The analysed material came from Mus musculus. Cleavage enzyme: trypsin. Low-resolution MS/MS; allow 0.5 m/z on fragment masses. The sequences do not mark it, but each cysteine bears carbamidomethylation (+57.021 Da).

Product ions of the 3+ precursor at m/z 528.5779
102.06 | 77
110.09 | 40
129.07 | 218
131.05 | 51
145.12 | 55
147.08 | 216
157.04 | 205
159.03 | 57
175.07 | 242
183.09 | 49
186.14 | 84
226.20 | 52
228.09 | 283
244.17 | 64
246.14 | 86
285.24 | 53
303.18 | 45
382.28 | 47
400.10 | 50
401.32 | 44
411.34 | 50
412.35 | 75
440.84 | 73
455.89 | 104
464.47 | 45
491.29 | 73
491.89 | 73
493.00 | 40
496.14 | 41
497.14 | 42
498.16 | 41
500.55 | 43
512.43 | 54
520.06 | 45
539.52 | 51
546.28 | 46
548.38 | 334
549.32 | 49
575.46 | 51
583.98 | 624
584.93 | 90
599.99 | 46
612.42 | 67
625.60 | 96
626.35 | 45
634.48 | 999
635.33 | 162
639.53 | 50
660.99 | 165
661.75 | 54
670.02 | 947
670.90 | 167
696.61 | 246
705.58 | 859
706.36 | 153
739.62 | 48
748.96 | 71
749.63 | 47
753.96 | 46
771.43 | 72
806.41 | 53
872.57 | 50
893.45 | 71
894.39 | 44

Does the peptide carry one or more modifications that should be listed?
No.

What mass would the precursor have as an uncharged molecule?
1582.712 Da, calculated as (m/z − 1.00728) × 3.

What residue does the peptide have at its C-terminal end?
Arginine, written R.

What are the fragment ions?
- 455.89: y8++
- 491.29: y9++ +A
- 548.38: y10++ +N
- 634.48: y12++ +TA
- 670.02: y13++ +A
- 748.96: y15++ +SA
- 246.14: b3+ +SSA
- 660.99: y13-H2O++
- 228.09: b3-H2O+
- 147.08: a2+
- 157.04: b2-H2O+ or y1-H2O+
- 175.07: y1+ or b2+
- 583.98: y11++ or b13++
- 625.60: y12-H2O++ or y12-NH3++
- 705.58: y14++ or b15++

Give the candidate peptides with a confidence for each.
* SSAATANASSASCSRR - 99%

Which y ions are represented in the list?
y8, y9, y10, y12, y13 and y15.

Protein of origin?
Cytoskeleton-associated protein 4 (Ckap4, Q8BMK4), residues 67 to 82.

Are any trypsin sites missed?
Cleavage did not occur after R15; the total is 1.

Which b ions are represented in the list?
b3.